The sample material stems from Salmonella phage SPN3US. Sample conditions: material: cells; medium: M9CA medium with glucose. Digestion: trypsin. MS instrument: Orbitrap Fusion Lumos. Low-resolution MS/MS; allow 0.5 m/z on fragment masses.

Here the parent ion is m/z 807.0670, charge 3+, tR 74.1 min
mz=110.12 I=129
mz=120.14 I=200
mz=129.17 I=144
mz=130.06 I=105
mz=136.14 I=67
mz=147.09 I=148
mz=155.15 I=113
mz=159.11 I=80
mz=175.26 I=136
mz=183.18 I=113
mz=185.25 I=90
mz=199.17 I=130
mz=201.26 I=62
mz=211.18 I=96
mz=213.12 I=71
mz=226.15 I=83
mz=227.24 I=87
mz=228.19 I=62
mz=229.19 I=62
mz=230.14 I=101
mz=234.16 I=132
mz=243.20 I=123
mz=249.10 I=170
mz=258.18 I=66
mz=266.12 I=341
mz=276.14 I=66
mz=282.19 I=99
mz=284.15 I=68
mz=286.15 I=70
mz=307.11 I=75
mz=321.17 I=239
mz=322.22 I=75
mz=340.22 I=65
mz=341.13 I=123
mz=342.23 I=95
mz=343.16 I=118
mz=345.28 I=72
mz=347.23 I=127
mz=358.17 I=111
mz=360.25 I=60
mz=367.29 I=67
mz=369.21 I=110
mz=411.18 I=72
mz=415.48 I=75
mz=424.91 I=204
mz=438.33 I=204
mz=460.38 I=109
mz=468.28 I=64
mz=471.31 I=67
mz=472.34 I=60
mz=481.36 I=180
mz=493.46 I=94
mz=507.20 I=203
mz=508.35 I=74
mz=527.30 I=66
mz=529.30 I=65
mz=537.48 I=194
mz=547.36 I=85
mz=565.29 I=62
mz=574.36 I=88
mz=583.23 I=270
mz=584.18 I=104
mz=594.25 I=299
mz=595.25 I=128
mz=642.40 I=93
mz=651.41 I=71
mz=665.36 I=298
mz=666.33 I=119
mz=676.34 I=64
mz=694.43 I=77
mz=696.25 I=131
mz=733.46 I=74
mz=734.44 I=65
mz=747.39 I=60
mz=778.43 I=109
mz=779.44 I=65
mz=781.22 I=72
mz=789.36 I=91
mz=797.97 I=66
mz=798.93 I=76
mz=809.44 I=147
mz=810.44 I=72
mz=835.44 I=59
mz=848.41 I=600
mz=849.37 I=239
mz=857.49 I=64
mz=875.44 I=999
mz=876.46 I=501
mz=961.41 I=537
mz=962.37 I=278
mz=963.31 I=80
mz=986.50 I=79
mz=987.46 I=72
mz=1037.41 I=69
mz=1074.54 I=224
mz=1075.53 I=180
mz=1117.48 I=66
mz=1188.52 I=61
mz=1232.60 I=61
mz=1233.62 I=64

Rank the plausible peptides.
1. HQPPSEGDILLDNQPLASWSSK (confidence 99%)

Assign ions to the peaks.
110.12 H immonium; 129.17 y(1)-H2O; 147.09 y(1); 159.11 W immonium; 234.16 y(2); 249.10 b(2)-NH3; 266.12 b(2); 321.17 y(3); 367.29 b(7)²⁺; 424.91 b(8)²⁺; 438.33 y(8)²⁺; 481.36 b(9)²⁺; 507.20 y(4); 508.35 y(4)+i; 547.36 b(5); 594.25 y(5); 595.25 y(5)+i; 665.36 y(6); 666.33 y(6)+i; 676.34 b(6); 733.46 b(7); 778.43 y(7); 779.44 y(7)+i; 848.41 b(8); 849.37 b(8)+i; 857.49 y(8)-H2O; 875.44 y(8); 876.46 y(8)+i; 961.41 b(9); 962.37 b(9)+i; 986.50 y(9)-NH3; 1074.54 b(10); 1075.53 b(10)+i; 1117.48 y(10); 1232.60 y(11)

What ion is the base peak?
For m/z 875.44, the assignment is y(8): the last 8 residues (PLASWSSK), charge 1+.

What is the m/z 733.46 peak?
m/z 733.46 corresponds to b(7), i.e. the first 7 residues (HQPPSEG), charge 1+.